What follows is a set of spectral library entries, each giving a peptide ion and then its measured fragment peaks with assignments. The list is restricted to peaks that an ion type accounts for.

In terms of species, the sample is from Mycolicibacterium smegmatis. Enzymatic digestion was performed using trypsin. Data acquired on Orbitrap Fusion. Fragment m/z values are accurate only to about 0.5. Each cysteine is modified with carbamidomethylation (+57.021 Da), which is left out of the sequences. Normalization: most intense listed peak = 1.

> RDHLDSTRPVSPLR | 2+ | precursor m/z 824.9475
(175.2 0.05) "y(1)"
(255.2 0.01) "b(2)-17"
(272.2 0.13) "b(2)"
(385.3 0.02) "y(3)"
(506.9 0.05) "y(9)(2+)"
(637.4 0.12) "b(5)"
(638.3 0.03) "b(5) M+1"
(668.5 0.04) "y(6)"
(680.7 0.03) "y(12)-18(2+)"
(689.5 0.07) "y(12)(2+)"
(738.1 0.11) "b(13)(2+) or y(13)-18(2+)"
(747.0 0.36) "y(13)(2+)"
(807.3 0.25) "b(7)-18"
(816.4 1.00) "precursor-18(2+)"
(1012.6 0.07) "y(9)"
(1013.6 0.02) "y(9) M+1"
(1377.7 0.02) "y(12)"
(1378.8 0.01) "y(12) M+1"
Assignment confidence: 0.99

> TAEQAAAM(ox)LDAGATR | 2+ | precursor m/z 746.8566
(145.2 0.59) "a(2)"
(157.1 0.15) "y(1)-18"
(173.1 1.00) "b(2)"
(175.1 0.39) "y(1)"
(284.1 0.29) "b(3)-18"
(302.2 0.29) "b(3)"
(329.3 0.33) "y(3)-18"
(404.2 0.22) "y(4)"
(425.9 0.27) "y(8)(2+)"
(475.3 0.98) "y(5)"
(483.2 0.31) "b(5)-18"
(501.3 0.23) "b(5)"
(555.3 0.18) "b(6)-17"
(590.3 0.50) "y(6)"
(643.2 0.24) "b(7)"
(703.4 0.50) "y(7)"
(850.4 0.62) "y(8)"
(921.6 0.51) "y(9)"
(922.6 0.19) "y(9) M+1"
(992.6 0.82) "y(10)"
(993.6 0.16) "y(10) M+1"
(1063.5 0.60) "y(11)"
(1064.5 0.28) "y(11) M+1"
(1191.6 0.31) "y(12)"
Assignment confidence: 0.99

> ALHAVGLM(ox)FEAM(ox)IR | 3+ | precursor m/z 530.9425
(120.2 0.34) "F immonium"
(157.1 0.33) "a(2) or y(1)-18"
(175.1 0.94) "y(1)"
(185.1 0.36) "b(2)"
(288.2 1.00) "y(2)"
(322.2 0.28) "b(3)"
(393.2 0.50) "b(4)"
(405.6 0.24) "b(8)(2+)"
(506.3 0.53) "y(4)"
(549.4 0.36) "b(6)"
(635.3 0.37) "y(5)"
(662.5 0.59) "b(7)"
(782.5 0.34) "y(6)"
(783.6 0.20) "y(6) M+1"
Assignment confidence: 0.99

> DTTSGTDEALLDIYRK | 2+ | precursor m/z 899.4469
(189.2 0.17) "a(2)"
(199.0 0.39) "b(2)-18"
(217.0 0.34) "b(2)"
(300.2 1.00) "b(3)-18"
(303.3 0.19) "y(2)"
(466.4 0.41) "y(3)"
(579.4 0.90) "y(4)"
(580.4 0.17) "y(4) M+1"
(660.2 0.25) "b(7)-18"
(678.2 0.22) "b(7)"
(694.3 0.33) "y(5)"
(697.5 0.40) "y(12)(2+)"
(807.5 0.64) "y(6)"
(890.4 0.31) "precursor-18(2+)"
(902.5 0.21) "y(7)-18"
(920.6 0.60) "y(7)"
(921.8 0.26) "y(7) M+1"
(991.8 0.39) "y(8)"
(1120.7 0.46) "y(9)"
(1235.6 0.26) "y(10)"
(1336.6 0.31) "y(11)"
(1375.7 0.20) "y(12)-18"
(1393.7 0.25) "y(12)"
Assignment confidence: 0.99

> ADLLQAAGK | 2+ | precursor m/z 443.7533
(147.1 0.35) "y(1)"
(159.1 1.00) "a(2)"
(186.2 0.32) "y(2)-18"
(187.1 0.84) "b(2)"
(204.1 0.61) "y(2)"
(275.2 0.71) "y(3)"
(300.2 0.38) "b(3)"
(346.3 0.85) "y(4)"
(474.3 0.41) "y(5)"
(587.4 0.70) "y(6)"
(588.5 0.14) "y(6) M+1"
(700.5 0.17) "y(7)"
Assignment confidence: 0.99